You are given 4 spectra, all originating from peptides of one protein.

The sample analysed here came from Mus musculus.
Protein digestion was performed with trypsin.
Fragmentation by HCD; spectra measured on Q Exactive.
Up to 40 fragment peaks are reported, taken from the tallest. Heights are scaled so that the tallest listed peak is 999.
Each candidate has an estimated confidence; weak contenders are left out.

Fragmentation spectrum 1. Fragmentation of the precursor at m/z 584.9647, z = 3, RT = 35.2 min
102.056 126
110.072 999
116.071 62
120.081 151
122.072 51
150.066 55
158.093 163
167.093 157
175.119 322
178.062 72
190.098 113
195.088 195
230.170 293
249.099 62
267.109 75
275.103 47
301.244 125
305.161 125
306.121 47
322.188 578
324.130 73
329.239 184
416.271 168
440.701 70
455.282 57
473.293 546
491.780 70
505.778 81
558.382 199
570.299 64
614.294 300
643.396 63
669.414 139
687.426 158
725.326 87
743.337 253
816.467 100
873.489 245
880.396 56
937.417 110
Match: [+229.1629]-VSGLTEGHEYEFR (confidence 99%)
Peak labels: [(102.056, "immonium E"), (110.072, "immonium H"), (120.081, "immonium F"), (158.093, "y1-NH3"), (167.093, "internal GH-CO"), (175.119, "y1"), (195.088, "internal GH"), (230.170, "whole tag"), (249.099, "internal HE-H2O"), (267.109, "internal HE"), (301.244, "a1"), (305.161, "y2-NH3"), (306.121, "internal EGH-H2O"), (322.188, "y2"), (324.130, "internal EGH"), (329.239, "b1"), (416.271, "b2"), (440.701, "y6^2+"), (455.282, "b3-H2O"), (473.293, "b3"), (505.778, "b8^2+"), (570.299, "b9^2+"), (614.294, "y4"), (669.414, "b5-H2O"), (687.426, "b5"), (725.326, "y5-H2O"), (743.337, "y5"), (816.467, "b6"), (873.489, "b7"), (880.396, "y6"), (937.417, "y7")]

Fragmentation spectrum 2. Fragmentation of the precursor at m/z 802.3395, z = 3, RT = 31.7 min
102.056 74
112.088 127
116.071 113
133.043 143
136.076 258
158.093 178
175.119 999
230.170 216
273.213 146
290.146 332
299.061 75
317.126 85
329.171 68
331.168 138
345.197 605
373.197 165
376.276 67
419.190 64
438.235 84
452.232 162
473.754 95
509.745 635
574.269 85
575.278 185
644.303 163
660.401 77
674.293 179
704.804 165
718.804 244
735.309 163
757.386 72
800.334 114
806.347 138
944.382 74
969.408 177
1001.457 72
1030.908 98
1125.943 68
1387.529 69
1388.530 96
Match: [+229.1629]-DC[+57.0215]RLEDEC[+57.0215]EYAC[+57.0215]GVEDR (confidence 99%)
Peak labels: [(102.056, "immonium E"), (112.088, "immonium R-NH3"), (133.043, "immonium C(cam)"), (136.076, "immonium Y"), (158.093, "y1-NH3"), (175.119, "y1"), (230.170, "whole tag"), (290.146, "y2"), (317.126, "internal C[+57.0215]GV"), (331.168, "b3^2+"), (345.197, "b1"), (419.190, "y3"), (452.232, "b5^2+"), (509.745, "b6^2+"), (574.269, "b7^2+"), (575.278, "y5"), (644.303, "b3-NH3"), (718.804, "b9^2+"), (735.309, "y6"), (757.386, "b4-NH3"), (800.334, "b10^2+"), (806.347, "y7"), (944.382, "b13^2+"), (969.408, "y8"), (1001.457, "b6-NH3"), (1030.908, "y16^2+"), (1387.529, "y11"), (1388.530, "y11 iso1")]

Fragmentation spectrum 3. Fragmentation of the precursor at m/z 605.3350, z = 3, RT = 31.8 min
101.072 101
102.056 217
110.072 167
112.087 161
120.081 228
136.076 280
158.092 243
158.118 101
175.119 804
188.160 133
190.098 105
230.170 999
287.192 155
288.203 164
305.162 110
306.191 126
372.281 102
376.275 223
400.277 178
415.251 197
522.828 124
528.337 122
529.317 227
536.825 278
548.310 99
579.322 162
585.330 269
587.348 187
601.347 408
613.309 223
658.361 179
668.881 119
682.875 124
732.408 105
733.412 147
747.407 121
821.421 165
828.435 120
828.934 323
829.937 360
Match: [+229.1629]-GLEEGK[+229.1629]EYQFR (confidence 99%)
Peak labels: [(101.072, "immonium Q"), (102.056, "immonium E"), (112.087, "immonium R-NH3"), (120.081, "immonium F"), (136.076, "immonium Y"), (158.092, "y1-NH3"), (175.119, "y1"), (230.170, "whole tag"), (287.192, "b1"), (305.162, "y2-NH3"), (372.281, "a2"), (400.277, "b2"), (529.317, "b3"), (536.825, "b6^2+"), (601.347, "b7^2+"), (613.309, "y4"), (658.361, "b4"), (682.875, "b8^2+")]

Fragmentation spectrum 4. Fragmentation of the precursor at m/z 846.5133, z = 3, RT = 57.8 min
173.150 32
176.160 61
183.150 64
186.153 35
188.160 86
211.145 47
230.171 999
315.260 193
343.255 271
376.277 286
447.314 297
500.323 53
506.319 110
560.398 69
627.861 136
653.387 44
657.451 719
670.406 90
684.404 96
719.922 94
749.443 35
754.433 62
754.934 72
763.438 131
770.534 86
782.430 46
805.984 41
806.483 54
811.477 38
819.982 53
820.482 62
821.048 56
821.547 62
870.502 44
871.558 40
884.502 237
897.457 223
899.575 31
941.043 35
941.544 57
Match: [+229.1629]-IYFEDK[+229.1629]IASLEIPLAK[+229.1629] (confidence 99%)
Peak labels: [(183.150, "internal IP-CO"), (211.145, "internal IP"), (230.171, "whole tag"), (315.260, "a1"), (343.255, "b1"), (376.277, "y1"), (447.314, "y2"), (506.319, "b2"), (560.398, "y3"), (627.861, "b6^2+"), (653.387, "b3"), (657.451, "y4"), (684.404, "b7^2+"), (719.922, "b8^2+"), (754.433, "b9-H2O^2+"), (754.934, "b9-H2O^2+ iso1"), (763.438, "b9^2+"), (770.534, "y5"), (782.430, "b4"), (819.982, "b10^2+"), (820.482, "b10^2+ iso1"), (821.048, "y11^2+"), (821.547, "y11^2+ iso1"), (884.502, "b11^2+"), (897.457, "b5"), (899.575, "y6"), (941.043, "b12^2+"), (941.544, "b12^2+ iso1")]

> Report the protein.
Titin (Ttn, A2ASS6).